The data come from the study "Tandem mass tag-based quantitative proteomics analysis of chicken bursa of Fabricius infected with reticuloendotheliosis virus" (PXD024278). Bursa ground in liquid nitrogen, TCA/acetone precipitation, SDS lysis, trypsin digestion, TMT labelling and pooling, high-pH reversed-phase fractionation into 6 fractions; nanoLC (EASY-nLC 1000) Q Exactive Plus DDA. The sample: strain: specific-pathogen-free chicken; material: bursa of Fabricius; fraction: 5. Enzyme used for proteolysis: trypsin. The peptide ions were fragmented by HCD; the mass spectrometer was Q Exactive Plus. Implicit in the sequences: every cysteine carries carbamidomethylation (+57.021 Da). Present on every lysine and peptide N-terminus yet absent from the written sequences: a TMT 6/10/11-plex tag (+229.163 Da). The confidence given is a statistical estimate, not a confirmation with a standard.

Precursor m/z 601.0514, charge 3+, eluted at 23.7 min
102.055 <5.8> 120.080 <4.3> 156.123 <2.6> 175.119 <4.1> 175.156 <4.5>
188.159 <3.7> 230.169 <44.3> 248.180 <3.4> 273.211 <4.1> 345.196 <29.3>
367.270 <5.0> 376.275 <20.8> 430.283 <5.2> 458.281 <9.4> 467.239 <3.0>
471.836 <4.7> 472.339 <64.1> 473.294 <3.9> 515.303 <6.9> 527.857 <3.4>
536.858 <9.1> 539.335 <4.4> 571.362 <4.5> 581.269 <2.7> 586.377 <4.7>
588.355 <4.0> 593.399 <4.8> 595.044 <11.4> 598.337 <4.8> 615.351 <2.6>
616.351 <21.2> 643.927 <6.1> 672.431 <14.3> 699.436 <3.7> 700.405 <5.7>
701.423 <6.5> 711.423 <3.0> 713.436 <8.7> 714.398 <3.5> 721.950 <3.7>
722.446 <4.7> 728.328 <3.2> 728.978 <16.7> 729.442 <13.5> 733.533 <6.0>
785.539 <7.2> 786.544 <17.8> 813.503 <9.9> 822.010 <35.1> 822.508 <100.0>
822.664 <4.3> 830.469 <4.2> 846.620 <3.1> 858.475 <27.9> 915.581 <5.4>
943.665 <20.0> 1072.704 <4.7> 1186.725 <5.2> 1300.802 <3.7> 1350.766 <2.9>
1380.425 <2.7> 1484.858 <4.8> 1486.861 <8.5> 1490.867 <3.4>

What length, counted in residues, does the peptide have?
10 residues in total.

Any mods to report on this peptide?
No reportable modification.

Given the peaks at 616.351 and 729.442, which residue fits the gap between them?
Here the gap is 113.091, a match for leucine or isoleucine (L/I) with its residue mass of 113.084.

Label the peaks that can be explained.
- y1 +K, 376.275
- y2 +K, 733.533
- y2++, 367.270
- y3 +L, 846.620
- y4 +P, 943.665
- y4++, 472.339
- y5 +E, 1072.704
- y5++, 536.858
- y6++ +I, 593.399
- y7++ +T, 643.927
- y8++ +G, 672.431
- y9++ +L, 728.978
- b1 +D, 345.196
- b2 +L, 458.281
- b3 +G, 515.303
- b4 +T, 616.351
- b5 +I, 729.442
- b6 +E, 858.475
- b9++ +PLK, 713.436
- y5-H2O++, 527.857
- b4-H2O, 598.337
- b5-H2O, 711.423
- a2, 430.283
- a4, 588.355
- p-H2O+++, 595.044
- Imm-E, 102.055
- whole tag, 230.169

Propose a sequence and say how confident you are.
DLGTIEPLKK (0.99)

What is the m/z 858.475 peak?
m/z: 858.475 | Ion: b6 | Description: the first 6 residues (DLGTIE), charge 1+

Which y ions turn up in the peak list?
y1, y2, y3, y4, y5, y6, y7, y8 and y9.